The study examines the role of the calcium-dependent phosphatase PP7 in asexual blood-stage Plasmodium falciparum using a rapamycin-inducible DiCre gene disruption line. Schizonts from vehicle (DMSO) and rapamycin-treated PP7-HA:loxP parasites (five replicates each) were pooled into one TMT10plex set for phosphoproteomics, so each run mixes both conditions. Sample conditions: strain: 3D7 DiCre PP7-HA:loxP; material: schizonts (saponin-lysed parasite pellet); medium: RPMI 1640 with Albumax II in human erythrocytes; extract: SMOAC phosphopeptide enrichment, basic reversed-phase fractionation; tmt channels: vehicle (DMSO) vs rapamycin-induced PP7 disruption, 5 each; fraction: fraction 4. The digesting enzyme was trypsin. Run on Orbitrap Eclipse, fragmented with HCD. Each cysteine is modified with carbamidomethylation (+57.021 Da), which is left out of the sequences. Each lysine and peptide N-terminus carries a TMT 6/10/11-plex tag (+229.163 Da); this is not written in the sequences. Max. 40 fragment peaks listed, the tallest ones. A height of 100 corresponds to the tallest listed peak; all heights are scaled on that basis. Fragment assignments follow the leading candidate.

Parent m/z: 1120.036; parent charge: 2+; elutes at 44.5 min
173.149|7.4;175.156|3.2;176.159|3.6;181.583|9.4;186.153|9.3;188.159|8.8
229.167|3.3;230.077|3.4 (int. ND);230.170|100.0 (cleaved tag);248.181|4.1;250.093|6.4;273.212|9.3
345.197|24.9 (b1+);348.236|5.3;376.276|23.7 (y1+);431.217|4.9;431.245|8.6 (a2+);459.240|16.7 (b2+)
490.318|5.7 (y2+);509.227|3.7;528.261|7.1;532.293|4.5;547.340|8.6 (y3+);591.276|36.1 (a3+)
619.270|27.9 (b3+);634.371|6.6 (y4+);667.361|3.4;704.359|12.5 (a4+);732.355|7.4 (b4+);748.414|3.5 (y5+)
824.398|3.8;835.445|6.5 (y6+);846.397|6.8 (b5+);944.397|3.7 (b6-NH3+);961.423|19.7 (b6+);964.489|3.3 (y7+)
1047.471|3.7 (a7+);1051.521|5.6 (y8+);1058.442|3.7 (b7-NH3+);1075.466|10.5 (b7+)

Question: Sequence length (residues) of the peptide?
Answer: It contains 16 residues.

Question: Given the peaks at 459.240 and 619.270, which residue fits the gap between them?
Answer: The spacing of 160.030 matches cysteine (C) with carbamidomethylation, whose residue mass is 160.031.

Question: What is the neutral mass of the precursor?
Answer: 2238.057 Da, calculated as (m/z − 1.00728) × 2.

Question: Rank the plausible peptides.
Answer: DNCINDNISESNSGNK (99%)